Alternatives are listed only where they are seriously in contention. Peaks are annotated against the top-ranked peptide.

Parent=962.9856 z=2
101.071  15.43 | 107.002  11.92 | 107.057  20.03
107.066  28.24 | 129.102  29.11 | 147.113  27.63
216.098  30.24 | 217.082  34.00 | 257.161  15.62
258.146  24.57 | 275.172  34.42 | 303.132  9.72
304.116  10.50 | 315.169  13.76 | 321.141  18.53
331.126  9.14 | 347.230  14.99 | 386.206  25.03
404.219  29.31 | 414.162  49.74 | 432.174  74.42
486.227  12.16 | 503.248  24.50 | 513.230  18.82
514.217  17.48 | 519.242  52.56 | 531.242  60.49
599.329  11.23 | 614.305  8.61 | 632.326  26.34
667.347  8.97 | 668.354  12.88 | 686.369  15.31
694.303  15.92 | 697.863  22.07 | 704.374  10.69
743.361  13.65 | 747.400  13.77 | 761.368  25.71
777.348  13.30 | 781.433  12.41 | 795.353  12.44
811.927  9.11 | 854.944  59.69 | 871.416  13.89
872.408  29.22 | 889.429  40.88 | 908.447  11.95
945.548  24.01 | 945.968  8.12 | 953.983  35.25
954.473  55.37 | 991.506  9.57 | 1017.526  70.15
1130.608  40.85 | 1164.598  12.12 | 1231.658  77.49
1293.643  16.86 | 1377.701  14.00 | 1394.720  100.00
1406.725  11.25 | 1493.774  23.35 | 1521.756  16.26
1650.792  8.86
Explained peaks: 147.113: y1 | 275.172: y2 | 404.219: y3 | 519.242: y4 | 632.326: y5 | 761.368: y6 | 889.429: y7 | 1017.526: y8 | 1130.608: y9 | 1231.658: y10 | 1394.720: y11 | 697.863: y11(2+) | 1493.774: y12 | 747.400: y12(2+) | 854.944: y14(2+) | 217.082: b2 | 304.116: b3 | 432.174: b4 | 531.242: b5 | 694.303: b6 | 795.353: b7 | 908.447: b8 | 1164.598: b10 | 1293.643: b11 | 1406.725: b12 | 1521.756: b13 | 1650.792: b14 | 129.102: y1-18 | 257.161: y2-18 | 258.146: y2-17 | 386.206: y3-18 | 743.361: y6-18 | 871.416: y7-18 | 872.408: y7-17 | 1377.701: y11-17 | 414.162: b4-18 | 513.230: b5-18 | 514.217: b5-17 | 777.348: b7-18 | 503.248: a5 | 953.983: p-18(2+) | 954.473: p-17(2+) | 216.098: SQ internal | 315.169: SQV internal | 331.126: DSQ internal | 101.071: Imm-Q
Match: TDSQVYTLKQEIDEQK
Estimated probability: 99%
Modifications: none; Formula: C82H133N21O32; Monoisotopic mass: 1923.9426 Da; Explained intensity: 85%; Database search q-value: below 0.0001; From protein: GTP cyclohydrolase III (gch3, Q6M066); Residues: 241-256

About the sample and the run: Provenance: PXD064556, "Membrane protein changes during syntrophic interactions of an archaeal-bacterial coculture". Species in the dataset: Nitratidesulfovibrio vulgaris str. Hildenborough and Methanococcus maripaludis S2. Sample conditions: treatment: monoculture; material: whole cells; medium: CCMA medium, anaerobic, 37 °C; time: stationary phase. enzyme=trypsin. Note that the data were acquired on Orbitrap Exploris 480 with HCD fragmentation.